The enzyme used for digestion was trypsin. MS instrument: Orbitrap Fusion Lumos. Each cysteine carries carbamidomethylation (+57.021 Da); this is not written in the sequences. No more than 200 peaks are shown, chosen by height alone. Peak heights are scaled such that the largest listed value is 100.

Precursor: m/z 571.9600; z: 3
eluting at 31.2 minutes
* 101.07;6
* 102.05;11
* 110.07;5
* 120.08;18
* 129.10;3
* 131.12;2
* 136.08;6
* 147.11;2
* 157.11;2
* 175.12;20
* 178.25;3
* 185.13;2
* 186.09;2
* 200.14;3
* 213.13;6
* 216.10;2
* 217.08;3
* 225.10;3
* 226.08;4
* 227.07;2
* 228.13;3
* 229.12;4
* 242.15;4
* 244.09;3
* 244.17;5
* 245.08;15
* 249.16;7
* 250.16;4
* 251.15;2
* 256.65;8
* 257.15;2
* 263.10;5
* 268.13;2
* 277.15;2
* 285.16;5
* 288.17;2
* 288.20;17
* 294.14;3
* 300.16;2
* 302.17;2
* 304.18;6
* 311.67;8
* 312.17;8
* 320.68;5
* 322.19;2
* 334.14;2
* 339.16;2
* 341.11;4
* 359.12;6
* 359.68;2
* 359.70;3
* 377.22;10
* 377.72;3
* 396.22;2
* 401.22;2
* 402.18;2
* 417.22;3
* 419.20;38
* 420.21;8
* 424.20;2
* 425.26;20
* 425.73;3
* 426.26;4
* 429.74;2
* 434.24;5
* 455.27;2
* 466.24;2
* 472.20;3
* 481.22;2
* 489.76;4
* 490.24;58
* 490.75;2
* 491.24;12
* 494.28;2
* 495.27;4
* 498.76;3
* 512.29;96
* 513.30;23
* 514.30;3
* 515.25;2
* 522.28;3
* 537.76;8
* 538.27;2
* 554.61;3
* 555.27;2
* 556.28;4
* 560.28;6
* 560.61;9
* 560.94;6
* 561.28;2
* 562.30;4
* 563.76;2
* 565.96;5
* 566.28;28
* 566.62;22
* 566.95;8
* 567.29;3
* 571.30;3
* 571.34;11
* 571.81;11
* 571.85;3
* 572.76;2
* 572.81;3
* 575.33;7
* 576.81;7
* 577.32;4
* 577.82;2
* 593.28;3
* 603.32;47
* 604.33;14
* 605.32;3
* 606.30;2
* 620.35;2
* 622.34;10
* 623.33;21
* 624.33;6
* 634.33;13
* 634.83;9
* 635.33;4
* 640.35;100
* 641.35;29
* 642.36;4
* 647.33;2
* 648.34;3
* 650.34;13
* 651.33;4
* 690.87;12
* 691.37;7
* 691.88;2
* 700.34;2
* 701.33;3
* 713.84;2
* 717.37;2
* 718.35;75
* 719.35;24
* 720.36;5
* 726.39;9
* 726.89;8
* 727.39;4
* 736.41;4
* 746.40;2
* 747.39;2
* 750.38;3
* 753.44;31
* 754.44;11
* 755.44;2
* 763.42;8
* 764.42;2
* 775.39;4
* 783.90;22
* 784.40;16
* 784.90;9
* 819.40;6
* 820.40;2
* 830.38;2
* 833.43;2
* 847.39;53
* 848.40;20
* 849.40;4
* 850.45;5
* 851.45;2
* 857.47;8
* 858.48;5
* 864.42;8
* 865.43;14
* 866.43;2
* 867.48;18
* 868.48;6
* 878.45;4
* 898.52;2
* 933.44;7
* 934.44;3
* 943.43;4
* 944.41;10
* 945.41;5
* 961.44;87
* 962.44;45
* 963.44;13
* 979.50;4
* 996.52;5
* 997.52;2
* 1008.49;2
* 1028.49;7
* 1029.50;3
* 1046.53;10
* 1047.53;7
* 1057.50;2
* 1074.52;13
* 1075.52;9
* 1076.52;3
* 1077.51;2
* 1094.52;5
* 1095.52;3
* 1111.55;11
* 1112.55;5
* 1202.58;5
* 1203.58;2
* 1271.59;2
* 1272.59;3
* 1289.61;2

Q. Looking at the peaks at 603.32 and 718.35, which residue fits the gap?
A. The peaks are 115.03 apart, matching aspartate (D) with residue mass 115.03.

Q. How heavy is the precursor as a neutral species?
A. Using (m/z − 1.00728) × 3, the mass is 1712.858 Da.

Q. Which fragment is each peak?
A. 175.12 y1 +R, 288.20 y2 +L, 425.26 y3 +H, 213.13 y3^2, 512.29 y4 +S, 256.65 y4^2, 640.35 y5 +Q, 320.68 y5^2, 753.44 y6 +L, 377.22 y6^2, 867.48 y7 +N, 434.24 y7^2, 996.52 y8 +E, 498.76 y8^2, 1111.55 y9 +D, 556.28 y9^2, 648.34 y11^2 +AI, 304.18 b2 +RF, 419.20 b3 +N(deam), 490.24 b4 +A, 603.32 b5 +I, 302.17 b5^2, 718.35 b6 +D, 359.68 b6^2, 847.39 b7 +E, 424.20 b7^2, 961.44 b8 +N, 481.22 b8^2, 1074.52 b9 +L, 537.76 b9^2, 1202.58 b10 +Q, 1289.61 b11 +S, 713.84 b12^2 +H, 157.11 y1-H2O, 494.28 y4-H2O, 495.27 y4-NH3, 622.34 y5-H2O, 623.33 y5-NH3, 311.67 y5-H2O^2, 312.17 y5-NH3^2, 736.41 y6-NH3, 850.45 y7-NH3, 425.73 y7-NH3^2, 979.50 y8-NH3, 489.76 y8-H2O^2, 1094.52 y9-NH3, 402.18 b3-NH3, 700.34 b6-H2O, 701.33 b6-NH3, 943.43 b8-H2O, 944.41 b8-NH3, 1057.50 b9-NH3, 593.28 b10-NH3^2, 1271.59 b11-H2O, 1272.59 b11-NH3, 575.33 a5, 819.40 a7, 933.44 a8, 1046.53 a9, 565.96 precursor-H2O^3, 566.28 precursor-NH3^3, 185.13 internal AI, 200.14 internal NL-CO, 216.10 internal QS, 217.08 internal DE-CO, 225.10 internal SH, 226.08 internal EN-H2O, 227.07 internal DE-H2O, 228.13 internal NL, 229.12 internal ID, 242.15 internal LQ, 244.09 internal EN, 245.08 internal DE, 251.15 internal HL, 263.10 internal FN(deam), 300.16 internal N(deam)AI, 334.14 internal FN(deam)A, 341.11 internal DEN-H2O, 359.12 internal DEN, 466.24 internal LQSH, 472.20 internal IDEN, 101.07 imm Q, 102.05 imm E, 110.07 imm H, 120.08 imm F, 257.15 y4^2+i, 377.72 y6^2+i, 420.21 b3+i, 426.26 y3+i, 491.24 b4+i, 513.30 y4+i, 514.30 y4+2i, 538.27 b9^2+i, 566.62 precursor-NH3^3+i, 566.95 precursor-NH3^3+2i, 567.29 precursor-NH3^3+3i, 604.33 b5+i, 624.33 y5-NH3+i, 641.35 y5+i, 642.36 y5+2i, 719.35 b6+i, 720.36 b6+2i, 754.44 y6+i, 755.44 y6+2i, 820.40 a7+i, 848.40 b7+i, 849.40 b7+2i, 868.48 y7+i, 934.44 a8+i, 945.41 b8-NH3+i, 962.44 b8+i, 963.44 b8+2i, 997.52 y8+i, 1047.53 a9+i, 1075.52 b9+i, 1076.52 b9+2i, 1095.52 y9-NH3+i, 1112.55 y9+i, 1203.58 b10+i

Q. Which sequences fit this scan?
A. RFN(deam)AIDENLQSHLR
Confidence: 99%
Not ruled out: none close

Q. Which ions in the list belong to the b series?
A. b2, b3, b4, b5, b6, b7, b8, b9, b10, b11 and b12.